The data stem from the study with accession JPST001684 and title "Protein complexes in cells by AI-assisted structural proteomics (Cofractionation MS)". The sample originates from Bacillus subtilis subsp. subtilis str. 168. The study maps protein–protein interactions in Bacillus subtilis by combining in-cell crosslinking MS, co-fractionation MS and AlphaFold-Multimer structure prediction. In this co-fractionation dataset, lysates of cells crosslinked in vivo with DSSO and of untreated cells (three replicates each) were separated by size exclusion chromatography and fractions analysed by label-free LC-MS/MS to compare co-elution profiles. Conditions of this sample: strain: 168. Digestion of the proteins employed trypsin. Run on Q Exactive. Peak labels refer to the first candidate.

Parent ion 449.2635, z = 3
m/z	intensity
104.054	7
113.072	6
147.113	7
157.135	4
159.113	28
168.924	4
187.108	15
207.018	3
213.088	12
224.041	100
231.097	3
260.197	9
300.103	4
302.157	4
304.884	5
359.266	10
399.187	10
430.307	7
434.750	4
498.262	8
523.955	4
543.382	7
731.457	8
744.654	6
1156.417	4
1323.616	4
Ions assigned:
147.11 y1
260.20 y2
359.27 y3
430.31 y4
543.38 y5
731.46 y7
187.11 b2
399.19 b4-H2O
498.26 b5-H2O
159.11 a2
213.09 int(ET-H2O)
231.10 int(ET)
302.16 int(GML)
104.05 imm. M
Top hit: SVETVVGMLAVLK, 99%
Chemical formula: C60H108N14O18S | Error: -0.0 ppm | Bonds covered: 7 of 12 | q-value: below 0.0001 | Neutral mass: 1344.769 Da | Residues the ladder does not order: S1-V2, E3-V6, G7-M8